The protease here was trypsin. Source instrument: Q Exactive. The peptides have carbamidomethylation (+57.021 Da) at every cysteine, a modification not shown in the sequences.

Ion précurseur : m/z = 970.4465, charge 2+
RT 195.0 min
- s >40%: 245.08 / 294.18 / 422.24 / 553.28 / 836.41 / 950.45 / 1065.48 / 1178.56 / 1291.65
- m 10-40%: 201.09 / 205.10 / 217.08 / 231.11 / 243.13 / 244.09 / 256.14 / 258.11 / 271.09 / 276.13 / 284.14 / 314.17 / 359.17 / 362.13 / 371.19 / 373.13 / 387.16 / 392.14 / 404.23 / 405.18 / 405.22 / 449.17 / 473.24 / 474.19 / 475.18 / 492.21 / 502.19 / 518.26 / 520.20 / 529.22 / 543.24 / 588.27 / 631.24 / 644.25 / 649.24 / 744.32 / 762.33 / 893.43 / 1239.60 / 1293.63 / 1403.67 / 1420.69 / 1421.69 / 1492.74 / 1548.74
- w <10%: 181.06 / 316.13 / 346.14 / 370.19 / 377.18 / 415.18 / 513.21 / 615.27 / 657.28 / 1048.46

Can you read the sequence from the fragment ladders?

At charge 2+, a precursor m/z of 970.4465 gives a neutral mass of 1938.878 Da.

Start at 19.018 (water plus a proton) and follow the y series from the C-terminus:
y2 294.18: +275.16 = possibly F + K
y3 422.24: +128.06 = Q
y4 553.28: +131.04 = M
y6 836.41: +283.13 = possibly P + W
y7 893.43: +57.02 = G
y8 950.45: +57.02 = G
y9 1065.48: +115.03 = D
y10 1178.56: +113.08 = L/I
y11 1291.65: +113.09 = L/I
y12 1420.69: +129.04 = E
y? 1548.74: +128.05 = possibly Q, or A + G
Gap between the last y ion and the whole peptide (MH+): 391.15 = a gap, left open

Take a proton (1.007) as the start and read the b series from the N-terminus:
b2 245.08: +244.07 = possibly D + E, or M(+15.99) + P
b3 392.14: +147.06 = F
b4 449.17: +57.03 = G
b5 520.20: +71.03 = A
b6 649.24: +129.04 = E
b7 762.33: +113.09 = L/I

From these steps alone: {244.07}FGAELLDGG{283.13}MQ{275.16}. Read L as L or I.

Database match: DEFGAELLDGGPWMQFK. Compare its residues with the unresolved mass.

DE weighs 244.070, for the gap of 244.07.
PW weighs 283.132, for the gap of 283.13.
FK weighs 275.163, for the gap of 275.16.
Peptide mass: 1938.882 Da (calculated).

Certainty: 99%
Peak annotations: int(AE) = 201.09, int(FG) = 205.10, a(2) = 217.08, int(EL) = 243.13, b(2) = 245.08, int(PW-CO) = 256.14, int(GAE) = 258.11, int(QF) = 276.13, int(PW) = 284.14, y(2) = 294.18, int(AEL) = 314.17, int(GAEL) = 371.19, b(3) = 392.14, y(3)-H2O = 404.23, int(EFGA) = 405.18, int(PWM) = 415.18, y(3) = 422.24, b(4) = 449.17, a(5) = 492.21, b(5)-H2O = 502.19, b(5) = 520.20, int(PWMQ) = 543.24, y(4) = 553.28, b(6)-H2O = 631.24, b(6) = 649.24, b(7)-H2O = 744.32, b(7) = 762.33, y(6) = 836.41, y(7) = 893.43, y(8) = 950.45, y(9) = 1065.48, y(10) = 1178.56, y(11) = 1291.65, y(12)-NH3 = 1403.67, y(12) = 1420.69, y(12) isotope = 1421.69, y(14) = 1548.74